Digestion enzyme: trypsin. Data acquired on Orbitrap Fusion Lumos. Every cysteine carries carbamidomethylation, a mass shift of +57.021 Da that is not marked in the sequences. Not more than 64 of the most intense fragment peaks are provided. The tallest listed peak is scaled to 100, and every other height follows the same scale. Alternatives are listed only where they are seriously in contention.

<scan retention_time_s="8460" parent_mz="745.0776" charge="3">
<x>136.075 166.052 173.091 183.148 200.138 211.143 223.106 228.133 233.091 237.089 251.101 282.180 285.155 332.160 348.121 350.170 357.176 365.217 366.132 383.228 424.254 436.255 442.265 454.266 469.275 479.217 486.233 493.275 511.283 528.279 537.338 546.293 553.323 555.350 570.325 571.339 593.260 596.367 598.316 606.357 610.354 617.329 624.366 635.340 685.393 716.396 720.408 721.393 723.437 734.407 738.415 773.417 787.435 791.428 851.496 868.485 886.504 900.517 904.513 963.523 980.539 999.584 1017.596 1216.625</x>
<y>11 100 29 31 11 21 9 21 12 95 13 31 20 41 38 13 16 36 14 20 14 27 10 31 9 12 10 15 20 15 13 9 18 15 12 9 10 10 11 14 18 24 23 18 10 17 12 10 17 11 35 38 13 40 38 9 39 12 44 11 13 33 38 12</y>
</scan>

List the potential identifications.
YSVLTAVGLLPIATAGINIEAM[Oxidation]
Conf.: very strong

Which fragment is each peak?
y1 (166.052) | y2 (237.089) | y3 (366.132) | y4 (479.217) | y5 (593.260) | y12 (1216.625) | b2 (251.101) | b3 (350.170) | b6 (635.340) | b7 (734.407) | b8 (791.428) | b9 (904.513) | b10 (1017.596) | y2-CH4SO (173.091) | y3-H2O (348.121) | b2-H2O (233.091) | b3-H2O (332.160) | b5-H2O (546.293) | b6-H2O (617.329) | b7-H2O (716.396) | b8-H2O (773.417) | b9-H2O (886.504) | b10-H2O (999.584) | a2 (223.106) | internal LP-CO (183.148) | internal IN-CO (200.138) | internal LP (211.143) | internal IN (228.133) | internal PIA (282.180) | internal GIN (285.155) | internal NIE (357.176) | internal PIAT (383.228) | internal PIATA (454.266) | internal PIATAG (511.283) | imm. Y (136.075)